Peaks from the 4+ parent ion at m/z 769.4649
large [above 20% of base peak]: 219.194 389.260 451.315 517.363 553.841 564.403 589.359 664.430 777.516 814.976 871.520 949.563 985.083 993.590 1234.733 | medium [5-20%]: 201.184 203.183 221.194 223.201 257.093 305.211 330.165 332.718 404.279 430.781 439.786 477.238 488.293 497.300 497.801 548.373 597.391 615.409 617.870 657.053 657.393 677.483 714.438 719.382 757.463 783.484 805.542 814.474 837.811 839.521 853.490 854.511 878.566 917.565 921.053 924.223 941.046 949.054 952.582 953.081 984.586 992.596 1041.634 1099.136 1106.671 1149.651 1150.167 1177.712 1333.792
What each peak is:
949.563,y11++
993.590,b6
985.083,y12++
664.430,b3
451.315,y1
871.520,y9++
814.976,y8++
564.403,y2
517.363,b2
777.516,b4
1234.733,b9
917.565,y11-CH4SO++
404.279,b1
677.483,y3
757.463,y7++
1106.671,b7
953.081,y12-CH4SO++
305.211,tag ion
921.053,y10++
1177.712,b8
1099.136,y14++
878.566,b5
805.542,y4
657.393,y12+++ isotope
1333.792,b10
952.582,y5
839.521,y9-CH4SO++
1149.651,y15++
853.490,y17+++
1041.634,y13++
330.165,internal LTD
941.046,y11-NH3++
657.053,y12+++
Putative IDs:
1) [+304.2054]-VLFLTDIAGVLDK[+304.2054]EM[+15.9949]QLLK[+304.2054] [0.99]
Mods: an iTRAQ 8-plex tag on the N-terminus, an iTRAQ 8-plex tag on K13, oxidation on M15 and an iTRAQ 8-plex tag on K19
Calculated monoisotopic mass: 3073.8229 Da
Precursor error: +2.5 ppm
Bonds covered: 17 of 18
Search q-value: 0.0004
Source protein: acetylglutamate kinase (PTTT1_LOCUS5746, A0A8J9S0A4)
Protein's organism: Phaeodactylum tricornutum
Measured neutral mass: 3073.830 Da

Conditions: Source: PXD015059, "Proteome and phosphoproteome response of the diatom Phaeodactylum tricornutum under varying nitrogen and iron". The sample is from Phaeodactylum tricornutum. The sample: material: cells. The peptides result from digestion with trypsin. The mass spectrometer used for acquisition was LTQ Orbitrap Velos.